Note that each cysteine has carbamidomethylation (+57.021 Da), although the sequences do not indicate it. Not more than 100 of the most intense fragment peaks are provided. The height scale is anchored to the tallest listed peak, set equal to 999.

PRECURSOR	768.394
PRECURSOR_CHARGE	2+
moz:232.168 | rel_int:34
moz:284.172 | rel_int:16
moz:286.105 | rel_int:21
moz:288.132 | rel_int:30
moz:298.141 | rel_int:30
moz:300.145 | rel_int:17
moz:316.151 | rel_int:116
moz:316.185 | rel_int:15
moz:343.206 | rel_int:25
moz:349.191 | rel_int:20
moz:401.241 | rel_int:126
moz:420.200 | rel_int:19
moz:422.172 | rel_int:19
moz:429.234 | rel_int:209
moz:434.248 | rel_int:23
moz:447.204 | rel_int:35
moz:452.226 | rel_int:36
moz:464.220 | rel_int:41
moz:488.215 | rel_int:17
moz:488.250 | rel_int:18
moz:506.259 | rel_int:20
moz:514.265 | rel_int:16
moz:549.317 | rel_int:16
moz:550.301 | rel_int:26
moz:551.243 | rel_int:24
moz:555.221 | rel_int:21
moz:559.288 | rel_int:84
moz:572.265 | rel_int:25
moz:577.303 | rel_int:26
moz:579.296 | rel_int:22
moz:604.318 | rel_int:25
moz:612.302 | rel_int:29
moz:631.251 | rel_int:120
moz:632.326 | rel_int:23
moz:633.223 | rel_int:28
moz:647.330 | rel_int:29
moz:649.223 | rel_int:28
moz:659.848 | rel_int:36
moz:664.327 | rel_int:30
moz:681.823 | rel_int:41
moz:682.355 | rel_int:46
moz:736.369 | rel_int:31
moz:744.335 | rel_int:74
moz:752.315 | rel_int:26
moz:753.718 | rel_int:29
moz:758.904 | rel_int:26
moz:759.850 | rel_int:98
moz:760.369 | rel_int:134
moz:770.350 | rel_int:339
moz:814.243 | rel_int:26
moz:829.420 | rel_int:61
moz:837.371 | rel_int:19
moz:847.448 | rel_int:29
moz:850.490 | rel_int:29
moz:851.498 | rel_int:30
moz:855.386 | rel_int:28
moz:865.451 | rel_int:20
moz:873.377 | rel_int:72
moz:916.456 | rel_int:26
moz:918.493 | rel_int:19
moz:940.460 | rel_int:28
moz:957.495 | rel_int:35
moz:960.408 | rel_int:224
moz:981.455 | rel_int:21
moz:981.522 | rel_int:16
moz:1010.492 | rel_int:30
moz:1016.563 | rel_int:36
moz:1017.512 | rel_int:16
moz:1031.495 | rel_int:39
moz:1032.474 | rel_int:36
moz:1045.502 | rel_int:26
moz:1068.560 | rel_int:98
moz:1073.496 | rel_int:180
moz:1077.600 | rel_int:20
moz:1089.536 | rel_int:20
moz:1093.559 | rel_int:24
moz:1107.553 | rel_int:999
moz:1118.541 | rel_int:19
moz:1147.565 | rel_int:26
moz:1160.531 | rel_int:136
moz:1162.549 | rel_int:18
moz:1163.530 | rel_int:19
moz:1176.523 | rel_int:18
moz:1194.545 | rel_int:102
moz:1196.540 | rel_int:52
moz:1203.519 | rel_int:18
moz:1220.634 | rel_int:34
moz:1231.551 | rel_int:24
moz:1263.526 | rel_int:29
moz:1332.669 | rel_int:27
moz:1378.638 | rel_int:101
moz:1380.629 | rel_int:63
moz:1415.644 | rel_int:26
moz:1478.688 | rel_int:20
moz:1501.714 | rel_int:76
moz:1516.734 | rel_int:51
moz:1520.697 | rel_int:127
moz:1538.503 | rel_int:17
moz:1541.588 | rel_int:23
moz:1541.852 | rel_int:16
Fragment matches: y8 = 1010.492 | y9 = 1107.553 | y10 = 1220.634 | b3 = 316.151 | b4 = 429.234 | y9-H2O = 1089.536 | b3-H2O = 298.141 | a4 = 401.241
Proposed peptide: LSDIPEGK(+70.04)NM(+15.99)AFK
Estimated confidence: very low, 30%
Also possible: LSDIPEGKNM(+15.99)AFK(+70.04), very low, 5%; other, medium, 65%

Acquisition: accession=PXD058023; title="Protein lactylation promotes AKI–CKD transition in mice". The sample derives from Mus musculus. The sample: material: kidney. The digest was prepared with trypsin. Instrument for these spectra: timsTOF Pro. These are deconvoluted peaks, so an ion of higher charge, the precursor included, can appear at its 1+ m/z.